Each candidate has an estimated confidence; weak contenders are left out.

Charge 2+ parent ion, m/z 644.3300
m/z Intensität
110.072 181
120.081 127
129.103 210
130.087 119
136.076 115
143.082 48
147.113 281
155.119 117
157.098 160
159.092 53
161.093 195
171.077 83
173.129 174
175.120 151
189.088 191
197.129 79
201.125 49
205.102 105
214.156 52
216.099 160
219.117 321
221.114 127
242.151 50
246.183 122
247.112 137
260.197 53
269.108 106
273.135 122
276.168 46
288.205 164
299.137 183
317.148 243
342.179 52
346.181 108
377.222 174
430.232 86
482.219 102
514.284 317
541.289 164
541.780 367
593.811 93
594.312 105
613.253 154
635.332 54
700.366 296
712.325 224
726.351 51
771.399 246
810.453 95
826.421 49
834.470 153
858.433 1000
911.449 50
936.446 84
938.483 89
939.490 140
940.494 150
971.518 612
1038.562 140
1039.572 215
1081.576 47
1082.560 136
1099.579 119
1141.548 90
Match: TSQLSAWHMVK
Confidence: confident, 99%
Mods: none; Formula: C57H90N16O16S; Theoretical neutral mass: 1286.6441 Da; Protein: E3 ubiquitin-protein ligase RNF135 (RNF135, Q8IUD6); Position in protein: 354-364; Measured neutral mass: 1286.645 Da
Peak assignments:
110.072: imm H
129.103: y(1)-18
130.087: y(1)-17
147.113: y(1)
159.092: imm W
161.093: a(2)
171.077: b(2)-18
173.129: internal-LS-28
189.088: b(2)
201.125: internal-LS
214.156: internal-QL-28
216.099: internal-SQ
242.151: internal-QL
246.183: y(2)
269.108: internal-HM
299.137: b(3)-18
317.148: b(3)
377.222: y(3)
430.232: b(4)
482.219: internal-SAWH
514.284: y(4)
541.289: y(9)-18^2
541.780: y(9)-17^2
593.811: y(10)^2
594.312: y(10)^2 iso1
635.332: precursor-18^2
700.366: y(5)
771.399: y(6)
858.433: y(7)
911.449: b(8)
971.518: y(8)
1081.576: y(9)-18
1082.560: y(9)-17
1099.579: y(9)
1141.548: b(10)

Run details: Material from Homo sapiens was analysed. The peptide ions were fragmented by HCD.